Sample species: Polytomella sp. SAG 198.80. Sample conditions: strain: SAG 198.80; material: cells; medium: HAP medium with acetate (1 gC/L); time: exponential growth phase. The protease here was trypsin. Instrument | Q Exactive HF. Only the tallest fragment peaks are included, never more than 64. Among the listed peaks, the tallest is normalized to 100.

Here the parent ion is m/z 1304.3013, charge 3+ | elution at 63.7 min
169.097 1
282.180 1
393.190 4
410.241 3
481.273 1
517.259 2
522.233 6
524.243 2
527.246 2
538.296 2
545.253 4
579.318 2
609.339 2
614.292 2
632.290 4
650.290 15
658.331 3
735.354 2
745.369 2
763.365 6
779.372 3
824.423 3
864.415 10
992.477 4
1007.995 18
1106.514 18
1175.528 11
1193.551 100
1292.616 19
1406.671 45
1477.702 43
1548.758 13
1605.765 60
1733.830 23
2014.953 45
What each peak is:
393.190 → y3 +SMR
522.233 → y4 +E
650.290 → y5 +Q
763.365 → y6 +I
864.415 → y7 +T
992.477 → y8 +Q
1106.514 → y9 +N
1193.551 → y10 +S
1292.616 → y11 +V
1406.671 → y12 +N
1477.702 → y13 +A
1548.758 → y14 +A
1605.765 → y15 +G
1733.830 → y16 +Q
2014.953 → y19 +PAL
1007.995 → y19++
545.253 → b6
658.331 → b7 +I
745.369 → b8 +S
1175.528 → y10-H2O
527.246 → b6-H2O
517.259 → a6
169.097 → int. AP
282.180 → int. PAL
410.241 → int. PALQ
538.296 → int. PALQGA
Match: GISSEAISEAYSAFQQGVAPALQGAANVSNQTIQESMR - 90%
Molecular formula: C165H264N48O60S
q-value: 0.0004
Source protein: 2-oxoglutarate dehydrogenase, mitochondrial (PPAR00522_LOCUS21743, A0A7S0YTI5)
Position in protein: 81-118
Residues the ladder does not order: G1-A6, E9-A19, P20-L22, S36-R38